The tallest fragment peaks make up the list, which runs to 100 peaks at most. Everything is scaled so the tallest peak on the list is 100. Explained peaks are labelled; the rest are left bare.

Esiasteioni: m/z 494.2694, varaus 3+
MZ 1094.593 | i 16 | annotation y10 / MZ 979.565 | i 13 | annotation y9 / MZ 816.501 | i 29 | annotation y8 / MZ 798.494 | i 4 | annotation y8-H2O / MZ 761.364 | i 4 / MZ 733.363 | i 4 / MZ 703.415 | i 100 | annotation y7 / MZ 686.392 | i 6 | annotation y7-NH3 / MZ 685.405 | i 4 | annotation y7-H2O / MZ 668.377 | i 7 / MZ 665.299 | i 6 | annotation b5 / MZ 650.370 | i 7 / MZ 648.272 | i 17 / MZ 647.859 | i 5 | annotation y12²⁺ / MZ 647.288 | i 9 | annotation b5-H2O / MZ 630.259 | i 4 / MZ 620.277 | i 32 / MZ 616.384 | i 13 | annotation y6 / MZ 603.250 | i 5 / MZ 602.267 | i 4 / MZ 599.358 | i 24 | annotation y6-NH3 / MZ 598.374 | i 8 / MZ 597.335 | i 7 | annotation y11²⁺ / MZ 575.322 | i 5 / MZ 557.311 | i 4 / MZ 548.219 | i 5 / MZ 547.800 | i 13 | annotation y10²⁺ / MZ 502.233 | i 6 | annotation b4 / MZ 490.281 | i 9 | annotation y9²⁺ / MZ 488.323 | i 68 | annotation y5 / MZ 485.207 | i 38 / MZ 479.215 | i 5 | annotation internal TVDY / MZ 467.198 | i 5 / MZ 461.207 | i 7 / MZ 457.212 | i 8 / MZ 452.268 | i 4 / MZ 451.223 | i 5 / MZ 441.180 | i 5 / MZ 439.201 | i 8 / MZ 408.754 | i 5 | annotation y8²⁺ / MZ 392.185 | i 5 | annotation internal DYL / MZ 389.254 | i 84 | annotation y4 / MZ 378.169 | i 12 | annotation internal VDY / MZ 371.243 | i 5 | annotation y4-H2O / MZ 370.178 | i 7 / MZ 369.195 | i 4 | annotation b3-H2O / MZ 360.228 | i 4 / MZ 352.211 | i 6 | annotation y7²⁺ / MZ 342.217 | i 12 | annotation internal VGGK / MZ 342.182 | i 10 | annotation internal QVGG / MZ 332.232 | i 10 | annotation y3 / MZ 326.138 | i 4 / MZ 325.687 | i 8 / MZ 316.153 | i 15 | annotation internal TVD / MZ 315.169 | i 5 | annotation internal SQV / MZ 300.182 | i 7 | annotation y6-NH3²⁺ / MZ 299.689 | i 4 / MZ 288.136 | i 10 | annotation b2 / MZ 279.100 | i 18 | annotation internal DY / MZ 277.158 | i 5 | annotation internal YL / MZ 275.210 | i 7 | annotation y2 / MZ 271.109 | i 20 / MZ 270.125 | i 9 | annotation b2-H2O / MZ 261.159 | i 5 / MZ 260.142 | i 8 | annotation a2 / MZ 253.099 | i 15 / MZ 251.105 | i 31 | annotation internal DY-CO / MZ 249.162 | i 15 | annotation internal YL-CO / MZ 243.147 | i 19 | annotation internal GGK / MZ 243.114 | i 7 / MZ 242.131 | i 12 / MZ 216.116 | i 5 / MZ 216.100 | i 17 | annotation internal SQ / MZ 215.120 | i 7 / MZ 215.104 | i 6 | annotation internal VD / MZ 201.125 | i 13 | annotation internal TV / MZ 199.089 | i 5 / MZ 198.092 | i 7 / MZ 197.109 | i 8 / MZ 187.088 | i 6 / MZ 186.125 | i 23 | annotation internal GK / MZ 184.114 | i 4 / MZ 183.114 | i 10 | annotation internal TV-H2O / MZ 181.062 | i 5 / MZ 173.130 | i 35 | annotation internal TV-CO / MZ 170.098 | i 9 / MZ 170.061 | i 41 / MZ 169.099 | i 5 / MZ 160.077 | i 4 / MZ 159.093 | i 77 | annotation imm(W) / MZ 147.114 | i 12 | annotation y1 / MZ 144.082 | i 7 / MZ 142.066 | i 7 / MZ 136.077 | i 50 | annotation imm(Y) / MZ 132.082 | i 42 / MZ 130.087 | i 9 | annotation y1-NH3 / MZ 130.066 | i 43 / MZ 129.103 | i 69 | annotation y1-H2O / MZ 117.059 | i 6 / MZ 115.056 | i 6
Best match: WTVDYLSQVGGKK
Confidence: very high
Competing matches: none found
PTMs: none; Calculated mass: 1479.7722 Da; Error: +9.6 ppm; Share of listed intensity explained: 66%; Protein match: tRNA wybutosine-synthesizing protein 5 (TYW5, A2RUC4); Location: 44-56; Measured neutral mass: 1479.786 Da; Residues the ladder does not order: none

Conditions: Organism of origin: Homo sapiens. Digestion was done with trypsin. Ion dissociation was performed by HCD.